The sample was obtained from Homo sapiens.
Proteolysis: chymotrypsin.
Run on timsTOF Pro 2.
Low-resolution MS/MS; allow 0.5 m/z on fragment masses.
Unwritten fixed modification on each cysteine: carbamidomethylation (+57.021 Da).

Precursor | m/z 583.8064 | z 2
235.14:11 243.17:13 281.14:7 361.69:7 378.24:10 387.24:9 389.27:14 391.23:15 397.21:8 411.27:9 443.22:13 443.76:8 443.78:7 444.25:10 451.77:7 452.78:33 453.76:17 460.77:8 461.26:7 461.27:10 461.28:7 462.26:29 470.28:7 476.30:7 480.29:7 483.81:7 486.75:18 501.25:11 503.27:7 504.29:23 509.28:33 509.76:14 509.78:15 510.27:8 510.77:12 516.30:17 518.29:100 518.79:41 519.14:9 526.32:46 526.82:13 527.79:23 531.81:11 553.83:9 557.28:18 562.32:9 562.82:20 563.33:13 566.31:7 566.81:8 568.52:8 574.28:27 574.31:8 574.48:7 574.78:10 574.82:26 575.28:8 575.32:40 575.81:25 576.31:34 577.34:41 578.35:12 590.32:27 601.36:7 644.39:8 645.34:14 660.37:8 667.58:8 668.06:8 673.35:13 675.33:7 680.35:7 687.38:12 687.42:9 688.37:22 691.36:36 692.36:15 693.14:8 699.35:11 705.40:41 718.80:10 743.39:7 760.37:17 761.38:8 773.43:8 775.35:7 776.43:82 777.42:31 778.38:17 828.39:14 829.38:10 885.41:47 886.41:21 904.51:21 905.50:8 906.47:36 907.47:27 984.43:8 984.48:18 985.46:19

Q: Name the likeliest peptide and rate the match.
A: DFKAQTSKEL
How sure: 0.99

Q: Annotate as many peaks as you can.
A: 235.14 [a2], 243.17 [y2-H2O], 389.27 [y3], 391.23 [b3], 452.78 [y8++], 462.26 [b4], 476.30 [y4], 518.29 [b9++], 526.32 [y9++], 574.82 [precursor-H2O++], 577.34 [y5], 578.35 [y5 13C], 590.32 [b5], 673.35 [b6-H2O], 687.38 [y6-H2O], 688.37 [y6-NH3], 691.36 [b6], 692.36 [b6 13C], 705.40 [y6], 760.37 [b7-H2O], 776.43 [y7], 777.42 [y7 13C], 904.51 [y8], 905.50 [y8 13C], 906.47 [b8], 907.47 [b8 13C]

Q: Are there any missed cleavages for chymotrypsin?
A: 1, on the C-terminal side of F2.

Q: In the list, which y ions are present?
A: y3, y4, y5, y6, y7, y8 and y9.